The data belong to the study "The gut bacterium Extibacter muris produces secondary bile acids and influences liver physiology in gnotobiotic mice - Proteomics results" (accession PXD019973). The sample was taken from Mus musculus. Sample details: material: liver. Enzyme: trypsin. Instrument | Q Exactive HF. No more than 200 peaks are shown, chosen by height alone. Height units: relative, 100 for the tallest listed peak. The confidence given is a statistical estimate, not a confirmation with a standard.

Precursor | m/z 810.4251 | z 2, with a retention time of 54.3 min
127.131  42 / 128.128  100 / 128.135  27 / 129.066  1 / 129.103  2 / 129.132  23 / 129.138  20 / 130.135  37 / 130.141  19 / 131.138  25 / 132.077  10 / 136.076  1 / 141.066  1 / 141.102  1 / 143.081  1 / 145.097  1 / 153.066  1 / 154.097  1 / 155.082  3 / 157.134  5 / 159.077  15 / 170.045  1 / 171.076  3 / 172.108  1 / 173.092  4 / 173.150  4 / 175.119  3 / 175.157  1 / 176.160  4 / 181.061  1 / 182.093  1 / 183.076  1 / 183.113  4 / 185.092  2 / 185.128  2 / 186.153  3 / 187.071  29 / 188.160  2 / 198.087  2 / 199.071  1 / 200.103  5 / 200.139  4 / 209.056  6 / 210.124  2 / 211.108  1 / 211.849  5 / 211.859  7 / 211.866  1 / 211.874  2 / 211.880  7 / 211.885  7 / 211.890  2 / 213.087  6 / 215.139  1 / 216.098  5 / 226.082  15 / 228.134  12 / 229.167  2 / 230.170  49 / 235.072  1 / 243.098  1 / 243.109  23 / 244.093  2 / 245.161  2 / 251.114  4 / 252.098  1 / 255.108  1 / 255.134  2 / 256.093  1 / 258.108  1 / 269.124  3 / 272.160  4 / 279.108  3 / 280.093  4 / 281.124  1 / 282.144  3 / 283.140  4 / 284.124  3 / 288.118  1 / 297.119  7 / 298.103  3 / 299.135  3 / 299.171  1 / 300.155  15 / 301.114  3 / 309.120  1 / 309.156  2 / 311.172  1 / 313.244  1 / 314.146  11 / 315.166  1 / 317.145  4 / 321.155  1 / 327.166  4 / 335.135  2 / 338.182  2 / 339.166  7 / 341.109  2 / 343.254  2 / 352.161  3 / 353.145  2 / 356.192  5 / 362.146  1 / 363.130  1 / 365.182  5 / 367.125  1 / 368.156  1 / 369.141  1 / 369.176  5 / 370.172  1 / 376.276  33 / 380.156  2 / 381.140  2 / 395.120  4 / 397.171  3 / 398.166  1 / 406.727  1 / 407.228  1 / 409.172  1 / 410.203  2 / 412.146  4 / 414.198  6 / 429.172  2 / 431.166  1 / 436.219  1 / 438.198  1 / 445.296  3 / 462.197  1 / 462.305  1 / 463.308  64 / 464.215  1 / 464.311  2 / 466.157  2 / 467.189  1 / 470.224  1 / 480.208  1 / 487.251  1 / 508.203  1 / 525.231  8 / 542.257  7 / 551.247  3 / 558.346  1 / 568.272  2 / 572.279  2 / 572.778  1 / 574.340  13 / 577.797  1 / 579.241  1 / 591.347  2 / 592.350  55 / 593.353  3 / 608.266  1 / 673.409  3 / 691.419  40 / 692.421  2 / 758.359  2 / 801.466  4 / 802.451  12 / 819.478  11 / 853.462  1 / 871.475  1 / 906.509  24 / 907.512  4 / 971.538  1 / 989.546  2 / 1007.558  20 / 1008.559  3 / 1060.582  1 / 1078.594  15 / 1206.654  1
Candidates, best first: {"DALNQATSQVESK[TMT6plex]": 0.99}
PTMs: a TMT 6/10/11-plex tag on K13 | Mass error: -0.5 ppm | Protein's organism: Mus musculus | Neutral mass: 1618.836 Da | Order taken from the database: D1-A2
Assignments:
m/z 127.13: reporter
m/z 128.13: reporter
m/z 128.14: reporter
m/z 129.13: reporter
m/z 129.14: reporter
m/z 130.14: reporter
m/z 130.14: reporter
m/z 131.14: reporter
m/z 145.10: int(AT-CO)
m/z 155.08: int(AT-H2O)
m/z 157.13: int(AL-CO)
m/z 159.08: a2
m/z 172.11: int(QA-CO)
m/z 173.09: int(AT)
m/z 185.13: int(AL)
m/z 187.07: b2
m/z 198.09: int(SQ-H2O)
m/z 200.10: int(QA)
m/z 200.14: int(LN-CO)
m/z 216.10: int(SQ)
m/z 228.13: int(LN)
m/z 230.17: intact tag
m/z 243.11: int(NQ)
m/z 272.16: a3
m/z 282.14: b3-H2O
m/z 299.14: int(TSQ-H2O)
m/z 299.17: int(ALN)
m/z 300.16: b3
m/z 314.15: int(NQA)
m/z 315.17: int(SQV)
m/z 317.15: int(TSQ)
m/z 356.19: int(LNQ)
m/z 376.28: y1
m/z 397.17: b4-NH3
m/z 414.20: b4
m/z 445.30: y2-H2O
m/z 463.31: y2
m/z 464.31: y2+i
m/z 525.23: b5-NH3
m/z 542.26: b5
m/z 574.34: y3-H2O
m/z 592.35: y3
m/z 593.35: y3+i
m/z 673.41: y4-H2O
m/z 691.42: y4
m/z 692.42: y4+i
m/z 801.47: y5-H2O
m/z 802.45: y5-NH3
m/z 819.48: y5
m/z 906.51: y6
m/z 907.51: y6+i
m/z 989.55: y7-H2O
m/z 1007.56: y7
m/z 1008.56: y7+i
m/z 1060.58: y8-H2O
m/z 1078.59: y8
m/z 1206.65: y9